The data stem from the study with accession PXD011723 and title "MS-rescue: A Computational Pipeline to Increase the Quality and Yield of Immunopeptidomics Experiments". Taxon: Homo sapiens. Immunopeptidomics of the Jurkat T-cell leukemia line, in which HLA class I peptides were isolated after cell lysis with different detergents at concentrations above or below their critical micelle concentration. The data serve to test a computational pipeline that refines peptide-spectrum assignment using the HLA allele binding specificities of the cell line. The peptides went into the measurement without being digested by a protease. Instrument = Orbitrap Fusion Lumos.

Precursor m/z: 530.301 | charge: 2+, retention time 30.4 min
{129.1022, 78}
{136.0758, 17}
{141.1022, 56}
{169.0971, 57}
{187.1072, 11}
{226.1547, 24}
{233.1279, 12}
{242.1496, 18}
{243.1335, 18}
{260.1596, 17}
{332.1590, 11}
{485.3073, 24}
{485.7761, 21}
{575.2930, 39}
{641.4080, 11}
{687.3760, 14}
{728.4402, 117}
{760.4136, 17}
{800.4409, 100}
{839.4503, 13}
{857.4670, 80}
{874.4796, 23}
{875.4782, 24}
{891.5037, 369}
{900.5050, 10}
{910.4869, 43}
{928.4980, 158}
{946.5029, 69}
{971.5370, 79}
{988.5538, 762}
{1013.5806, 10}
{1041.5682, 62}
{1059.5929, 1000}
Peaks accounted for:
136.0758: immonium Y
141.1022: a2
169.0971: b2
226.1547: PK internal
242.1496: y2-H2O
243.1335: y2-NH3
260.1596: y2
332.1590: b3
485.3073: y4
485.7761: y8-H2O++
575.2930: b5
641.4080: y5
728.4402: y6
800.4409: b7
874.4796: y7-NH3
875.4782: y7-NH3 iso1
891.5037: y7
900.5050: a8
910.4869: b8-H2O
928.4980: b8
971.5370: y8-NH3
988.5538: y8
1059.5929: prec
Proposed peptides:
1) APYSRPKQL (prob. 0.99)
Share of listed intensity explained: 89%
Cleavages seen: 7 of 8
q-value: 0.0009
Species: Homo sapiens
Order taken from the database: P6-K7